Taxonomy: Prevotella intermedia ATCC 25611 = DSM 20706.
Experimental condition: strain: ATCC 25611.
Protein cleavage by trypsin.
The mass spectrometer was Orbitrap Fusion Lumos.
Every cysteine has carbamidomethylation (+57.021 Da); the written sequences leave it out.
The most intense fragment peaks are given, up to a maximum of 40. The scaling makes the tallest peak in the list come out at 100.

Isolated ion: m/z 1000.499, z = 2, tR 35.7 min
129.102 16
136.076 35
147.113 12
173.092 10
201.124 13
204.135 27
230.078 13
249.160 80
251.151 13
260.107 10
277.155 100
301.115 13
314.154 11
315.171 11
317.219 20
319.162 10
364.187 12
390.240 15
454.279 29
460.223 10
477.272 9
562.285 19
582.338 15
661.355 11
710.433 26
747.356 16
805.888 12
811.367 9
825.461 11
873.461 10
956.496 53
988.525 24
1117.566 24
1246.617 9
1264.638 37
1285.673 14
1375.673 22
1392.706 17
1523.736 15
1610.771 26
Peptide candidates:
* LYLSMQFEYDKQHLGK | 0.99
Molecular formula: C92H138N22O26S; Theoretical neutral mass: 1998.9873 Da; Explained intensity: 76%; Cleavages seen: 14 of 15; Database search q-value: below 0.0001; Precursor neutral mass: 1998.983 Da; Stretches of unproven order: L1-Y2
What each peak is: 129.102 (y1-H2O) | 136.076 (immonium Y) | 147.113 (y1) | 201.124 (int(LS)) | 204.135 (y2) | 249.160 (a2) | 251.151 (int(HL)) | 260.107 (int(MQ)) | 277.155 (b2) | 317.219 (y3) | 364.187 (int(YLS)) | 390.240 (b3) | 454.279 (y4) | 460.223 (int(LSMQ)) | 477.272 (b4) | 582.338 (y5) | 710.433 (y6) | 805.888 (y13++) | 825.461 (y7) | 988.525 (y8) | 1117.566 (y9) | 1246.617 (y10-H2O) | 1264.638 (y10) | 1375.673 (y11-NH3) | 1392.706 (y11) | 1523.736 (y12) | 1610.771 (y13)